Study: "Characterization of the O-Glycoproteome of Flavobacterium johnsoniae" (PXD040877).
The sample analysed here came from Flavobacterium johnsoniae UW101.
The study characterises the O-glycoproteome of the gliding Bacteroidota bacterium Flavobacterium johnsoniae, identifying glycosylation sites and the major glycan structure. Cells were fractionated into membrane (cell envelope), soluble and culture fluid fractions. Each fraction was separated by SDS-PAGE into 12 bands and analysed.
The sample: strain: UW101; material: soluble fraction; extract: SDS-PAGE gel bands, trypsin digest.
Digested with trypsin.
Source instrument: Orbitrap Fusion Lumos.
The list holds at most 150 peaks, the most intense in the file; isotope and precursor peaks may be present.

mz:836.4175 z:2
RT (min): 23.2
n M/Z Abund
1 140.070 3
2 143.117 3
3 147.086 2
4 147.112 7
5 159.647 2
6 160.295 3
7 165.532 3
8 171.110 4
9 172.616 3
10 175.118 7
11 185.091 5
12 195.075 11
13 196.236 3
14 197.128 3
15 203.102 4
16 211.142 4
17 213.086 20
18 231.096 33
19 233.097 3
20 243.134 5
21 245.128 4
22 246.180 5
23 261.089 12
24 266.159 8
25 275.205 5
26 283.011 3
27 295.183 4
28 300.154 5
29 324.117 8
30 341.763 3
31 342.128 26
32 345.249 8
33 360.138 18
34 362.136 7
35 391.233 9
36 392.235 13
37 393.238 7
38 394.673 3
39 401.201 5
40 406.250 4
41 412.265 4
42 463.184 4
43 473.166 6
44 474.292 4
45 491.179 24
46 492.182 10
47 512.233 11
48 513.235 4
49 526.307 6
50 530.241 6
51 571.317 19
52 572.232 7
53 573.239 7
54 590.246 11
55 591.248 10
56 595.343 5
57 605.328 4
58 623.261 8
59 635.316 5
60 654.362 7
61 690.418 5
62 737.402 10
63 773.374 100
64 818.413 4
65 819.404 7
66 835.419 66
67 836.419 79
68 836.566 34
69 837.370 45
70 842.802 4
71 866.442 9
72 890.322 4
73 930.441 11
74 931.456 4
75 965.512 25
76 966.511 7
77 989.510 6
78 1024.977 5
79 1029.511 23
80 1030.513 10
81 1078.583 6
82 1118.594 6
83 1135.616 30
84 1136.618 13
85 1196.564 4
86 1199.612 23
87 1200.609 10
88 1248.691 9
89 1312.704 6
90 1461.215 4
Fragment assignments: y1 +K (147.112); y2 +K (275.205); y3 +H (412.265); y4 +N (526.307); y6 +GA (654.362); y7 2+ +M[Oxidation] (401.201); y8 +E (930.441); y9 +V (1029.511); y11 +GI (1199.612); y12 +I (1312.704); b2 +ET (231.096); b3 +E (360.138); b5 +IG (530.241); y7-CH4SO (737.402); y8-CH4SO (866.442); y9-CH4SO (965.512); y11-CH4SO (1135.616); y12-CH4SO (1248.691); b2-H2O (213.086); b3-H2O (342.128); b5-H2O (512.233); a2 (203.102); p 2+ (836.419); int(EIG) (300.154); b5-H2O iso1 (513.235); y9-CH4SO iso1 (966.511); y9 iso1 (1030.513); y11-CH4SO iso1 (1136.618); y11 iso1 (1200.609)
Top candidate: ETEIGIVEM[Oxidation]GANHKK 0.99
Bonds covered: 12 of 14; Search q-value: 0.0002; Organism: Flavobacterium johnsoniae; Neutral mass: 1670.820 Da; Order not fixed by the main ion series: E1-T2, G10-A11